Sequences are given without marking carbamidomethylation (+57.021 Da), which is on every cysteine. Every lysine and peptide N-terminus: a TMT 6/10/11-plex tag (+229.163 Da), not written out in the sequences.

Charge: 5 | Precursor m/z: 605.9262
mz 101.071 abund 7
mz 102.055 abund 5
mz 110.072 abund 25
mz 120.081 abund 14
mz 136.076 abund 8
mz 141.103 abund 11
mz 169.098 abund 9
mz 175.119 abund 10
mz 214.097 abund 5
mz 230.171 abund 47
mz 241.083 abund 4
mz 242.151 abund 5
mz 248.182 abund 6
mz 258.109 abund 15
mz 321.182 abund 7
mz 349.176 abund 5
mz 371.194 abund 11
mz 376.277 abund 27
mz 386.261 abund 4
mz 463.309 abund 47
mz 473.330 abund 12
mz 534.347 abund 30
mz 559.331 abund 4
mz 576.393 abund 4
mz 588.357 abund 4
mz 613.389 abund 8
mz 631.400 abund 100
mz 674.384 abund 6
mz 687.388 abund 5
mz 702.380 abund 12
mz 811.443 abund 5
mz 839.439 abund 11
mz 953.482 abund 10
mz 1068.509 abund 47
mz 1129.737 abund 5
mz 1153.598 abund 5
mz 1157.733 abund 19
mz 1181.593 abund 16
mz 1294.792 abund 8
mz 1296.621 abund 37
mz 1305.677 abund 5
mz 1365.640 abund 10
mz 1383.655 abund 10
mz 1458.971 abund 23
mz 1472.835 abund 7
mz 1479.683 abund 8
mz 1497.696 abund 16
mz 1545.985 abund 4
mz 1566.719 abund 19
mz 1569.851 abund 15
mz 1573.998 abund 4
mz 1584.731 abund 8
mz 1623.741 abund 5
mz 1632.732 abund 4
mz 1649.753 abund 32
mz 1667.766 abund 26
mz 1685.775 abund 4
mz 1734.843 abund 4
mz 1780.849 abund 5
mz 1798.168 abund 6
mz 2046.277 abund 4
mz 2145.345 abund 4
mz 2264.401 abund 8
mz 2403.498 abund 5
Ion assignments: [(101.071, "Q immonium"), (102.055, "E immonium"), (110.072, "H immonium"), (120.081, "F immonium"), (141.103, "internal PA-CO"), (169.098, "internal PA"), (230.171, "cleaved tag"), (242.151, "internal IQ"), (258.109, "internal QE"), (371.194, "internal IQE"), (376.277, "y1"), (463.309, "y2"), (534.347, "y3"), (613.389, "y4-H2O"), (631.400, "y4"), (674.384, "a5"), (702.380, "b5"), (811.443, "a6"), (839.439, "b6"), (953.482, "b7"), (1068.509, "b8"), (1153.598, "a9"), (1181.593, "b9"), (1296.621, "b10"), (1365.640, "b11-H2O"), (1383.655, "b11"), (1479.683, "b12-H2O"), (1497.696, "b12"), (1566.719, "b13-H2O"), (1584.731, "b13"), (1667.766, "b14-H2O"), (1685.775, "b14"), (1780.849, "b15-H2O")]
Top candidate: NGPGFHNDIDSNSTIQEILIPASK
Estimated probability: 99%
Alternative assignments: none
Modifications: only the fixed ones
Elemental formula: C127[13C]8H215N33[15N]2O43
Monoisotopic mass: 3024.5922 Da
Explained intensity: 72%
Protein match: Far upstream element-binding protein 3 (FUBP3, Q96I24)
Protein positions: 150-173
Precursor neutral mass: 3024.595 Da
Stretches of unproven order: N1-F5, I15-I20

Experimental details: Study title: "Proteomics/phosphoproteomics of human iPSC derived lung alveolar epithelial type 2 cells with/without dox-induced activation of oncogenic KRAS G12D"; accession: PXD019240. Organism(s): Homo sapiens. Conditions of this sample: strain: iPSC line with NKX2-1 GFP and SFTPC tdTomato reporters; material: iPSC-derived alveolar epithelial type 2 cells; genotype: doxycycline-inducible KRAS G12D in AAVS1; extract: whole proteome; tmt mix: doxycycline vs vehicle. Enzyme used for proteolysis: trypsin. Note that the instrument was Q Exactive HF-X. Peaks come from MaxQuant's processed lists, in which most multiply charged fragments are given as 1+.